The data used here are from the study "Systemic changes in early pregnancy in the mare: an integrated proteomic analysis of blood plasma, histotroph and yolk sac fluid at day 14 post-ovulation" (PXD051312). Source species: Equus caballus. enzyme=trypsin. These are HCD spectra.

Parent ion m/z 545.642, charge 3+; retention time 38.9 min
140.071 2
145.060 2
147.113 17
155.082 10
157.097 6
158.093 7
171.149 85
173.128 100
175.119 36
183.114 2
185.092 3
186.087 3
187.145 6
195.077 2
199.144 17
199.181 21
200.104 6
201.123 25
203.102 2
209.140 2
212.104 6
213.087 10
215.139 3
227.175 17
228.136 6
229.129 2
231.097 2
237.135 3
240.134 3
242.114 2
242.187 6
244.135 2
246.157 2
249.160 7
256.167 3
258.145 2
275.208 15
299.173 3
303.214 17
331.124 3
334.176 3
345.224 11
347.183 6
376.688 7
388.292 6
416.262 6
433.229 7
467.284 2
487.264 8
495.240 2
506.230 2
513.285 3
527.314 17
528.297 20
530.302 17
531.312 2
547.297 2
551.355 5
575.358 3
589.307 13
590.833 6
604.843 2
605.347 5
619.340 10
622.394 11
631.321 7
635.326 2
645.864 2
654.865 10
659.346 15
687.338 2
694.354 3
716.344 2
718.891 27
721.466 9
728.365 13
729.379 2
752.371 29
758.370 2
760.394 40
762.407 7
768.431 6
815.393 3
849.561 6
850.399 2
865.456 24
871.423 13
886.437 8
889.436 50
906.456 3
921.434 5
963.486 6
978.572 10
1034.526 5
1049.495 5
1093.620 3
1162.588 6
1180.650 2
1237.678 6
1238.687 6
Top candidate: VVGAAGSDEKVAYLKK (almost certain, 99%)
PTMs: none; Bonds covered: 14 of 15; From protein: Prostaglandin reductase 1 (PTGR1, A0A9L0S2F1); Precursor neutral mass: 1633.904 Da; Order not fixed by the main ion series: D8-E9
Assigned peaks: 147.113: y1 | 275.208: y2 | 388.292: y3 | 551.355: y4 | 622.394: y5 | 721.466: y6 | 849.561: y7 | 1093.620: y9 | 1180.650: y10 | 590.833: y10^2+ | 1237.678: y11 | 619.340: y11^2+ | 654.865: y12^2+ | 718.891: y14^2+ | 768.431: y15^2+ | 199.144: b2 | 256.167: b3 | 645.864: y12-H2O^2+ | 171.149: a2 | 200.104: internal GAA | 228.136: internal VGA | 299.173: internal VGAA | 331.124: internal AGSD | 334.176: internal VAY | 1238.687: y11 iso1
Probably co-isolated: SLETENAGLR/2 at m/z 545.28, with 175.119: y1 | 201.123: b2 | 345.224: y3 | 416.262: y4 | 530.302: y5 | 659.346: y6 | 760.394: y7 | 889.436: y8